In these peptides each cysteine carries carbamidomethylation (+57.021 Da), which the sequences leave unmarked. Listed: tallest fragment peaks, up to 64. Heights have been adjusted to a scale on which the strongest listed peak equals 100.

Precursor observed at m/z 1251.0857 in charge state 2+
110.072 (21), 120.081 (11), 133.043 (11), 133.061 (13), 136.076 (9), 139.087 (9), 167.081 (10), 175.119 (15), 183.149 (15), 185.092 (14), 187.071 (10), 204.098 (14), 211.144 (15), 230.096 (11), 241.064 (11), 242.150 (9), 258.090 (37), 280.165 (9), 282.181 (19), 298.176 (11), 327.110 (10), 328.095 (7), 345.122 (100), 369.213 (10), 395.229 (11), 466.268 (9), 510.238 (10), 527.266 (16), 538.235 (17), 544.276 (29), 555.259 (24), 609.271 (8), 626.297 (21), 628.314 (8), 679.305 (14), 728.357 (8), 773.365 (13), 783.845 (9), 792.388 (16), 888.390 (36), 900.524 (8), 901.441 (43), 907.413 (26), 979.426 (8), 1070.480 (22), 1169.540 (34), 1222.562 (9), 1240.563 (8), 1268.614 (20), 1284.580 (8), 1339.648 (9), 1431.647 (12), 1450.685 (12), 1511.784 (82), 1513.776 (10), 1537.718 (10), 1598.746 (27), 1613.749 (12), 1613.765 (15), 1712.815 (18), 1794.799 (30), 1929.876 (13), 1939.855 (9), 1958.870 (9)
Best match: CPSPLAFDPSDELHLDYVVAAAN
Posterior probability: 99%
Could also be: none
Mods: only the fixed ones
Error: -0.5 ppm
Matched intensity: 51%
Bonds covered: 11 of 22
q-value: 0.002
Protein match: E1 ubiquitin-activating enzyme (LOC118269427, A0A2H1X2R9)
Location: 736-758
Species: Spodoptera frugiperda
Order not shown by the fragments: C1-P2, P4-L5, P9-H14, L15-D16, V18-A21
Fragment ions:
133.061 y1 +N
204.098 y2 +A
1613.765 y15
258.090 b2 +CP
345.122 b3 +S
555.259 b5 +PL
626.297 b6 +A
773.365 b7 +F
888.390 b8 +D
783.845 b14++
1794.799 b16 +LD
979.426 b17++ +Y
187.071 y2-NH3
1929.876 y18-NH3
327.110 b3-H2O
1939.855 b17-H2O
133.043 a1
230.096 a2
527.266 a5
242.150 internal-VAA
280.165 internal-SPL-H2O
282.181 internal-PLA
298.176 internal-SPL
369.213 internal-SPLA
395.229 internal-PSPL
466.268 internal-PSPLA
544.276 internal-PLAFD
679.305 internal-PSDELH
110.072 H immonium
120.081 F immonium
136.076 Y immonium

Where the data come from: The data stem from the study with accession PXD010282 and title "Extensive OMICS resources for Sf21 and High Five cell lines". Species in the dataset: Spodoptera frugiperda and Trichoplusia ni. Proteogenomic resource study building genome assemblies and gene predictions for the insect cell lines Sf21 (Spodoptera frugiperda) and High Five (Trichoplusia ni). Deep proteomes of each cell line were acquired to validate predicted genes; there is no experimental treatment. The sample: strain: Sf21; material: cells; extract: tryptic peptides, high pH reversed-phase prefractionated; method: MaxQuant Andromeda peak list, HCD FTMS. Proteolysis: trypsin. Peaks come from MaxQuant's processed lists, in which most multiply charged fragments are given as 1+.